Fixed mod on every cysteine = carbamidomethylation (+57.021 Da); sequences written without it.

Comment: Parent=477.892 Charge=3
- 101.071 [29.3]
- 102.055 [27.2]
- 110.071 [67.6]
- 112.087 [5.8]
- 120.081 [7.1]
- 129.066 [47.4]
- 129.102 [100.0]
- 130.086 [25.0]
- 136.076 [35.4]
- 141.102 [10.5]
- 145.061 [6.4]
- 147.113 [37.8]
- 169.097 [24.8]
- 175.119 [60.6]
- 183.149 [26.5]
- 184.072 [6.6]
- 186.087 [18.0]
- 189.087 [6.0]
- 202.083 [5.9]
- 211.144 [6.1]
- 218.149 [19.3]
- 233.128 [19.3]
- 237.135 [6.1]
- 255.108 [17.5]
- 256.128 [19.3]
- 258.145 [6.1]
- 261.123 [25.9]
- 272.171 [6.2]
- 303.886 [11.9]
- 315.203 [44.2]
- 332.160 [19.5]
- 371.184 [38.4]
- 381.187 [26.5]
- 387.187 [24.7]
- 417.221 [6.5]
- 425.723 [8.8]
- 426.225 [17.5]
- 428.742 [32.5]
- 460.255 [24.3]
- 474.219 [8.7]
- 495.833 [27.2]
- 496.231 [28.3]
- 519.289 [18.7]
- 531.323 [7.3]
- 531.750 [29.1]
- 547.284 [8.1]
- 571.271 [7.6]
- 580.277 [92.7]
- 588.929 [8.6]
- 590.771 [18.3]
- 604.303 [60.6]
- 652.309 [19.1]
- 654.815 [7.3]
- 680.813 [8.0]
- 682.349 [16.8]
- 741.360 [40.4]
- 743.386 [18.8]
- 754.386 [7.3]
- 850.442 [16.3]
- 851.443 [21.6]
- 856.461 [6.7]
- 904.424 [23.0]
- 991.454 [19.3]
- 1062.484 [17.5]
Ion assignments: y1 175.119, y2 272.171, y4 460.255, y5 547.284, y6 604.303, y7 741.360, y7²⁺ 371.184, y8 904.424, y9 991.454, y9²⁺ 496.231, y10 1062.484, y10²⁺ 531.750, y11²⁺ 580.277, y13²⁺ 652.309, y14²⁺ 680.813, b2 129.066, b3 186.087, y11-H2O²⁺ 571.271, b4-H2O 255.108, a2 101.071, int PA-CO 141.102, int GS 145.061, int PA 169.097, int GGS-H2O 184.072, int ST 189.087, int GGS 202.083, int SPA 256.128, immonium H 110.071, immonium R-NH3 112.087, immonium Y 136.076
Rank 1: AGGSPASYHGSTSPR
Confidence: high, 99%
Modified residues: none | Elemental formula: C59H90N20O22 | Monoisotopic mass: 1430.6539 Da | Matched intensity: 53% | Bond coverage: 13 of 14 | Measured neutral mass: 1430.654 Da

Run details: This sample is of Homo sapiens origin. Sample details: material: right atrium biopsy; clinical group: mitral valve regurgitation; fraction: 6. The digesting enzyme was trypsin. MS instrument: Q Exactive | fragmentation: HCD.